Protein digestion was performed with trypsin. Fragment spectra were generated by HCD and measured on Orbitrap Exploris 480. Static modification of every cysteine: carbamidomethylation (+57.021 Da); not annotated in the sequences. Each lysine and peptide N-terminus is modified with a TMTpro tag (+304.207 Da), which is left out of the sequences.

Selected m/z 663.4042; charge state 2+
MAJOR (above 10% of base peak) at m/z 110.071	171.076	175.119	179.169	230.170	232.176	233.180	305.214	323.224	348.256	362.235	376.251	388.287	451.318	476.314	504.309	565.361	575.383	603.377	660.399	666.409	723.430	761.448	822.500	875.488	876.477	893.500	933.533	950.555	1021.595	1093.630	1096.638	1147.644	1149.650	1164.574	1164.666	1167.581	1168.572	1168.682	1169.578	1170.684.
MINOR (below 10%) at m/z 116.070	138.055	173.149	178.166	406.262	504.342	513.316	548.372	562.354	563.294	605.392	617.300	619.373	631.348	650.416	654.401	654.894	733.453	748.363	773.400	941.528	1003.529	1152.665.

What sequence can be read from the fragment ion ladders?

The neutral mass of the precursor (m/z 663.4042, 2+) is 1324.794 Da.

From a start of water plus a proton (19.018), the y ions read from the C-terminal end:
y1 451.318: +432.300 = K(+304.21)
y2 565.361: +114.043 = N
y3 666.409: +101.048 = T
y4 723.430: +57.021 = G
y5 822.500: +99.070 = V
y6 950.555: +128.055 = Q
Last y ion to whole peptide (MH+): 375.25 = A with the terminal +304.21

The b-ion series, read from the N-terminus, with a start of 1.007 (one proton):
b1 376.251: +375.244 = A with the terminal +304.21
b2 504.309: +128.058 = Q
b3 603.377: +99.068 = V
b4 660.399: +57.022 = G
b5 761.448: +101.049 = T
b6 875.488: +114.040 = N
MH+ minus water minus the last b ion: 432.30 = K(+304.21)

The match is the peptide AQVGTNK. Its calculated mass is 1324.796 Da.

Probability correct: 99%
Fragment matches:
whole tag 305.214
a1+ 348.256
b1+ 376.251
y1+ 451.318
a2+ 476.314
b2+ 504.309
y2+ 565.361
a3+ 575.383
b3+ 603.377
parent-H2O++ 654.401
parent-NH3++ 654.894
b4+ 660.399
y3+ 666.409
y4+ 723.430
a5+ 733.453
b5+ 761.448
y5+ 822.500
b6+ 875.488
y6-NH3+ 933.533
y6+ 950.555